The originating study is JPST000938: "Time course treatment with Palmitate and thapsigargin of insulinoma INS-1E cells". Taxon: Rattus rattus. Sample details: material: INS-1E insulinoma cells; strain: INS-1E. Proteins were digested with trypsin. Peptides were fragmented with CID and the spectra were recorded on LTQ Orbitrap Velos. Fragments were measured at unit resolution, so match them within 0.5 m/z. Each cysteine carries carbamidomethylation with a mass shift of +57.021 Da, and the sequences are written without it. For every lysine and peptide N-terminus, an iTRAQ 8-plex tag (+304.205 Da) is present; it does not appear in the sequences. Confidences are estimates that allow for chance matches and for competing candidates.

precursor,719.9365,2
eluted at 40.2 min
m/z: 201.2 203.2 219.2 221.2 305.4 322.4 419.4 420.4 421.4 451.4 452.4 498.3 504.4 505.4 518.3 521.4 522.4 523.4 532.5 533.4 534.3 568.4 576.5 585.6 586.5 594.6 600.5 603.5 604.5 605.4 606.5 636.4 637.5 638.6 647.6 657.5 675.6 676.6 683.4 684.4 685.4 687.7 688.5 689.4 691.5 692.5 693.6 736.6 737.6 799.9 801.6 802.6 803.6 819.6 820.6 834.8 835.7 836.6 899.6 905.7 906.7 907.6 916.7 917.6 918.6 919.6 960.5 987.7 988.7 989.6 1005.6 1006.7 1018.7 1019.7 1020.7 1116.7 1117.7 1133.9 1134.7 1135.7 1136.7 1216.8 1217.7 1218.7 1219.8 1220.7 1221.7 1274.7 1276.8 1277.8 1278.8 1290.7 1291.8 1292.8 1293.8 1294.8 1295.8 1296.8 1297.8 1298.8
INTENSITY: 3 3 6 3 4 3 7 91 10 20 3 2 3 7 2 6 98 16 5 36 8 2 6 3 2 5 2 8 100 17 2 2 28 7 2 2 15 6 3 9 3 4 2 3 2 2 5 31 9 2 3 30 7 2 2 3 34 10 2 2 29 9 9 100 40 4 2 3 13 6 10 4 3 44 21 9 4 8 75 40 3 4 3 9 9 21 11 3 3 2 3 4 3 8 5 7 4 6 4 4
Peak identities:
451.4	y1 +K
522.4	y2 +A
637.5	y3 +D
736.6	y4 +V
835.7	y5 +V
906.7	y6 +A
1019.7	y7 +L
420.4	b1 +D
533.4	b2 +L
604.5	b3 +A
802.6	b5 +VV
917.6	b6 +D
988.7	b7 +A
504.4	y2-18
899.6	b6-18
576.5	a3
675.6	a4
421.4	b1 isotope
452.4	y1 isotope
523.4	y2 isotope
534.3	b2 isotope
605.4	b3 isotope
638.6	y3 isotope
737.6	y4 isotope
803.6	b5 isotope
836.6	y5 isotope
907.6	y6 isotope
918.6	b6 isotope
989.6	b7 isotope
1020.7	y7 isotope
Proposed peptide: DLAVVDAK
Confidence in the match: 99%
Error: -4.7 ppm
Cleavages seen: 7 of 7
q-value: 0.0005
From protein: Exocyst complex component 1 (Exoc1, A0A8I5ZLJ5)
Location: 74-81
Residues the ladder does not order: none